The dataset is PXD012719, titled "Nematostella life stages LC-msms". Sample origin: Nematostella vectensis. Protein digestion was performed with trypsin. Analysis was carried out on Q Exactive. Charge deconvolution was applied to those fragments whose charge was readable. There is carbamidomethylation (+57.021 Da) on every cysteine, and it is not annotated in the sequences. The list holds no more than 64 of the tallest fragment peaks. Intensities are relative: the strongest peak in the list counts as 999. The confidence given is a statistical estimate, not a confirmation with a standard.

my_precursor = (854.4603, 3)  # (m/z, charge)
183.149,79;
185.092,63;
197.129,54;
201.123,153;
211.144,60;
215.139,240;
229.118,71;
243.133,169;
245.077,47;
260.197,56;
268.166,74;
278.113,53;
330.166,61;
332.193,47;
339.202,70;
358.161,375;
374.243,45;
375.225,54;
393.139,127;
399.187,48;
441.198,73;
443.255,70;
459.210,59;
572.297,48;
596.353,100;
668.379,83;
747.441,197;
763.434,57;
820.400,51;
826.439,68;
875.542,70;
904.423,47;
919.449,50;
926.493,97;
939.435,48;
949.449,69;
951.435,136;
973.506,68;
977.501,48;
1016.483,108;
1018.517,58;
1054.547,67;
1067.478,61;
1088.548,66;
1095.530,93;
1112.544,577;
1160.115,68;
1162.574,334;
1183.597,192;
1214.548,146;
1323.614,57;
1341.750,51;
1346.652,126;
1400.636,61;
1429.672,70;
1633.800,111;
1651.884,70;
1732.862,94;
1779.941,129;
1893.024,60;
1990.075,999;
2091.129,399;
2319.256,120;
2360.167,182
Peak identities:
260.197 y2
374.243 y3
747.441 y6
875.542 y7
1341.750 y11
1651.884 y13
826.439 y13(2+)
1779.941 y14
1893.024 y15
1990.075 y16
2091.129 y17
2319.256 y19
1160.115 y19(2+)
243.133 b2
358.161 b3
572.297 b5
215.139 a2
330.166 a3
183.149 PL-CO internal
201.123 DI-CO internal
211.144 PL internal
229.118 DI internal
245.077 ED internal
278.113 YN internal
339.202 PLQ internal
459.210 EDIT internal
Leading candidate: LEDITPLQFYTEHVKPLYNIK
Confidence: 99%
Molecular formula: C121H185N27O34
Precursor mass error: +0.5 ppm
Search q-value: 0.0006
Protein match: Bleomycin hydrolase (NEMVEDRAFT_v1g86594, A7RM23)
Position in protein: 248-268
Species: Nematostella vectensis
Measured neutral mass: 2560.359 Da
Order taken from the database: L1-E2, F9-Y10, T11-V14, P16-Y18, I20-K21